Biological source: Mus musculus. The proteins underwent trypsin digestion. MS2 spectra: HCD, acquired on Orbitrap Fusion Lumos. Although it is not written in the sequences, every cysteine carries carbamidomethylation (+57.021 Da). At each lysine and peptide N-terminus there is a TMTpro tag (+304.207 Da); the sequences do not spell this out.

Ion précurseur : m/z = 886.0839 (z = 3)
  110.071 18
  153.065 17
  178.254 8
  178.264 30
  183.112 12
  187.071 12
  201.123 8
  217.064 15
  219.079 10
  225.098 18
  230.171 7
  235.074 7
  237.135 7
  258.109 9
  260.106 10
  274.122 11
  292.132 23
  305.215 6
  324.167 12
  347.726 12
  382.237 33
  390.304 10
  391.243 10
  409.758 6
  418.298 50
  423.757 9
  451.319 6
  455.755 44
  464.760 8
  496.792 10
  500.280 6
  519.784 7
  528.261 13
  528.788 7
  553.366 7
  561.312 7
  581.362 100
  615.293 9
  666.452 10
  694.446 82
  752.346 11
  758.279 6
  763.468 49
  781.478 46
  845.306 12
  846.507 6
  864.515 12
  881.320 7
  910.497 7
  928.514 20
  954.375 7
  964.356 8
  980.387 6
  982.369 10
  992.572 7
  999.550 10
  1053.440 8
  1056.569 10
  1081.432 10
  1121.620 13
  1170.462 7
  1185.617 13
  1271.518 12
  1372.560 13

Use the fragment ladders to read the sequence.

The precursor at m/z 886.0839, charge 3+, has a neutral mass of 2655.230 Da.

y ladder as read from the C-terminus, with water plus a proton (19.018) as the base:
y2 292.132: +273.114 = a mass that would fit C(+57.02) + L/I, or S + W
y4 528.261: +236.129 = a mass that would fit H + V
y5 615.293: +87.032 = S
y6 752.346: +137.053 = H
y? 1170.462: +418.116 = unidentified residues
y? 1271.518: +101.056 = T
y? 1372.560: +101.042 = T
From: last y ion; to: whole peptide (MH+); difference: 1283.68 = unidentified residues

Here is the b series, read from the N-terminus and starting from a proton (1.007):
b1 418.298: +417.291 = L/I with the terminal +304.21
b2 581.362: +163.064 = Y
b3 694.446: +113.084 = L/I
b4 781.478: +87.032 = S
b5 928.514: +147.036 = M(+15.99)
b6 999.550: +71.036 = A
b7 1056.569: +57.019 = G
b8 1185.617: +129.048 = E

Joining the ladders at b 1185.617 and y 1372.560: 99.07 = V

What the steps support is LYLSM(ox)AGEVTT<418.116>HS<236.129><273.114>; they leave the rest open. Each L may be isoleucine.

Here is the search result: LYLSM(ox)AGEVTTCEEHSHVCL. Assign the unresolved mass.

The gap of 418.116 is C(cam)EE, calculated 418.116.
The gap of 236.129 is HV, calculated 236.127.
The gap of 273.114 is C(cam)L, calculated 273.115.
Whole peptide: calculated 2655.230 Da, measured 2655.230.

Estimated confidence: 0.99
Fragment matches:
| m/z | ion |
|---|---|
| 110.071 | imm. H |
| 183.112 | internal LS-H2O |
| 187.071 | internal GE |
| 201.123 | internal LS |
| 217.064 | internal SM(ox)-H2O |
| 219.079 | internal M(ox)A |
| 225.098 | internal HS |
| 235.074 | internal SM(ox) |
| 237.135 | internal HV |
| 258.109 | internal AGE |
| 260.106 | internal VC |
| 274.122 | y2-H2O |
| 292.132 | y2 |
| 305.215 | whole tag |
| 324.167 | internal SHV |
| 390.304 | a1 |
| 418.298 | b1 |
| 528.261 | y4 |
| 553.366 | a2 |
| 581.362 | b2 |
| 615.293 | y5 |
| 666.452 | a3 |
| 694.446 | b3 |
| 752.346 | y6 |
| 763.468 | b4-H2O |
| 781.478 | b4 |
| 864.515 | b5-CH4SO |
| 910.497 | b5-H2O |
| 928.514 | b5 |
| 992.572 | b7-CH4SO |
| 999.550 | b6 |
| 1056.569 | b7 |
| 1121.620 | b8-CH4SO |
| 1170.462 | y9 |
| 1185.617 | b8 |
| 1271.518 | y10 |
| 1372.560 | y11 |